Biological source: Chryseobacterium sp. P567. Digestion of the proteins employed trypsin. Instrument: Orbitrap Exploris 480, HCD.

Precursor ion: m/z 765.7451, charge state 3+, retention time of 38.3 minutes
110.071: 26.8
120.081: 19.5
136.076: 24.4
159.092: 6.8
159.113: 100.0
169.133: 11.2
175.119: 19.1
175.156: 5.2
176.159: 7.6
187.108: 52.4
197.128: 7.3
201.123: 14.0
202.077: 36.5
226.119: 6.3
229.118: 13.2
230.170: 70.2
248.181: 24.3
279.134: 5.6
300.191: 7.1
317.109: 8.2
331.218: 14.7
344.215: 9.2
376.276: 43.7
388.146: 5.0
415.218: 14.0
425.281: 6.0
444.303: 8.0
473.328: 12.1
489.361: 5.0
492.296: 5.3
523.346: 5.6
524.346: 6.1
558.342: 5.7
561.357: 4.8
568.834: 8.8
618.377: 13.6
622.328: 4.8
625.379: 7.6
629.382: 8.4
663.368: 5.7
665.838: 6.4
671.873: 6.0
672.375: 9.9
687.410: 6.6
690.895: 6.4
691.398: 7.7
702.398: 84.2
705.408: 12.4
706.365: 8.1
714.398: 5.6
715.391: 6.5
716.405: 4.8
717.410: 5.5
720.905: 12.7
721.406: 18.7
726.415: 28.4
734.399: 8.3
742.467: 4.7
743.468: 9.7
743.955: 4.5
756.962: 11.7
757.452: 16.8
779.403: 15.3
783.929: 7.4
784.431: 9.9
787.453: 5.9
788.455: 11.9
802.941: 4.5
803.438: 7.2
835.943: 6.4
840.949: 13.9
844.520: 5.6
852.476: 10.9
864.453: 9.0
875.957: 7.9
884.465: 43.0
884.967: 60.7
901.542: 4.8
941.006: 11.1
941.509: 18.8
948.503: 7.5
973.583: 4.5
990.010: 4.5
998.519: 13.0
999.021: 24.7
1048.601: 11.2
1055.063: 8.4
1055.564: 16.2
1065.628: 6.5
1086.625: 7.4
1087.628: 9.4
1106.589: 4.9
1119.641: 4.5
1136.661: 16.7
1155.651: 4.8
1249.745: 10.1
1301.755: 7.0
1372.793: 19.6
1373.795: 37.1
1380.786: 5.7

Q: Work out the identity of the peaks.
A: 120.081 imm(F) | 159.113 a2 | 175.119 y1 | 187.108 b2 | 230.170 intact tag | 300.191 b3 | 317.109 int SND | 388.146 int SNDA | 415.218 b4 | 425.281 y5²⁺ | 492.296 y4 | 568.834 y8²⁺ | 625.379 y9²⁺ | 690.895 y10²⁺ | 691.398 int EK(+229.16)GF | 717.410 y11-H2O²⁺ | 726.415 y11²⁺ | 783.929 y12²⁺ | 784.431 y12²⁺+i | 840.949 y13²⁺ | 875.957 y14-NH3²⁺ | 884.465 y14²⁺ | 884.967 y14²⁺+i | 941.006 y15²⁺ | 941.509 y15²⁺+i | 990.010 y16-NH3²⁺ | 998.519 y16²⁺ | 999.021 y16²⁺+i | 1048.601 y7-NH3 | 1055.063 y17²⁺ | 1055.564 y17²⁺+i | 1065.628 y7 | 1119.641 y8-NH3 | 1136.661 y8 | 1249.745 y9 | 1380.786 y10

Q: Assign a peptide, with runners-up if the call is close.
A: SVLDISNDAMIASEK(+229.16)GFIR - very strong, 99%

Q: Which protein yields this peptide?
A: Cysteine--tRNA ligase (cysS, A0AAD0YYJ4, Chryseobacterium indologenes), residues 324 to 342.

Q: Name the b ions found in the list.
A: b2, b3 and b4.

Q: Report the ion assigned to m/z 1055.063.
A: Identity of m/z 1055.063: y17²⁺ - the last 17 residues (LDISNDAMIASEKGFIR), charge 2+.

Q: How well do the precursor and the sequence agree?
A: We calculate m/z 765.7454, so the error is -0.4 ppm.